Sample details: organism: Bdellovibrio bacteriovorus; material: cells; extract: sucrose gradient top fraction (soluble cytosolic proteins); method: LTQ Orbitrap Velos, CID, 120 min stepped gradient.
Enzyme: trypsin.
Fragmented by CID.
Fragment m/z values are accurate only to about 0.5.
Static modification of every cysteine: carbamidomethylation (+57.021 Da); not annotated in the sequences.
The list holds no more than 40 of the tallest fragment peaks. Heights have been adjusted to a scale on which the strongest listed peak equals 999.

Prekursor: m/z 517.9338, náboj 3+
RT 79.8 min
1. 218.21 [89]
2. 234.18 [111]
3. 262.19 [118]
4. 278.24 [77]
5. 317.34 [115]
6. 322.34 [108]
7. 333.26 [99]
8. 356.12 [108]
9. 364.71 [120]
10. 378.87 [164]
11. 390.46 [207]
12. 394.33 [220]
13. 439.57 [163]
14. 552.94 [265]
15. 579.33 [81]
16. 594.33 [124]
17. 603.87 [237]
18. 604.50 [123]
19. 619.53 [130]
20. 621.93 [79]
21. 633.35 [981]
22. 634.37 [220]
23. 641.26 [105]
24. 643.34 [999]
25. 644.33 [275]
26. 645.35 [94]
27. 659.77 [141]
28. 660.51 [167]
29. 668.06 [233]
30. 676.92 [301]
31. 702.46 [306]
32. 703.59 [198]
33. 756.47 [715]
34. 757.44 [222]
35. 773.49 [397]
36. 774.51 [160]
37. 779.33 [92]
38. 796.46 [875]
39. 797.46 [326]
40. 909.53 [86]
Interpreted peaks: y2 +AK (218.21), y3 +V (317.34), y6 +NAM (633.35), y7 +Y (796.46), y8 +I (909.53), y12(2+) (676.92), b6 (643.34), b6(2+) (322.34), b7 +I (756.47), b7(2+) (378.87), b10(2+) +YNA (552.94), b12(2+) or y12-H2O(2+) (668.06), y6 13C (634.37), b6 13C (644.33), b7 13C (757.44), y7 13C (797.46)
Suggested sequence: KAEADQIYNAMVAK (secure)
Modifications: none; Chemical formula: C67H110N18O22S; Theoretical neutral mass: 1550.7763 Da; Mass error: +2.1 ppm; Neutral mass: 1550.780 Da; Order taken from the database: K1-A2, E3-Q6, N9-A10, A13-K14